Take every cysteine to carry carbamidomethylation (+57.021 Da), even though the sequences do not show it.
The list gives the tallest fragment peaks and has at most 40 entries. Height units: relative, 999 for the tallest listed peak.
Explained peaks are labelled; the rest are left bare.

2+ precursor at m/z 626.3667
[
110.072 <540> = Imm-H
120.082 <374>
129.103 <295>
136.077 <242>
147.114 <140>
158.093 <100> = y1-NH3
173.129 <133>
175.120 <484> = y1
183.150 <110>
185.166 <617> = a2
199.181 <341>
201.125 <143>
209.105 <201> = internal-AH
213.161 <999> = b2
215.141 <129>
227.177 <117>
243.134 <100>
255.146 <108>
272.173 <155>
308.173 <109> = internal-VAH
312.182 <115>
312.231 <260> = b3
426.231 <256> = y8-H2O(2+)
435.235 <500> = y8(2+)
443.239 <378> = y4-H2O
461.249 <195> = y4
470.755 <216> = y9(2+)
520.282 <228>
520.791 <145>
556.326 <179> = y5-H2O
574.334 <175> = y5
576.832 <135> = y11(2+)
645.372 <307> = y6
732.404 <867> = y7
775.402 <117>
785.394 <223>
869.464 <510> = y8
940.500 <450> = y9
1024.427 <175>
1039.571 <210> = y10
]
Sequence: VLVAHSALGTQR
Assignment confidence: 99%
Modifications: none | Theoretical neutral mass: 1250.7095 Da | Precursor error: +7.4 ppm | Share of listed intensity explained: 69% | Bonds covered: 9 of 11 | Species: Homo sapiens

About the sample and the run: Species of origin: Homo sapiens. The sample: method: Q Exactive, LC-MS/MS. Fragmented using HCD.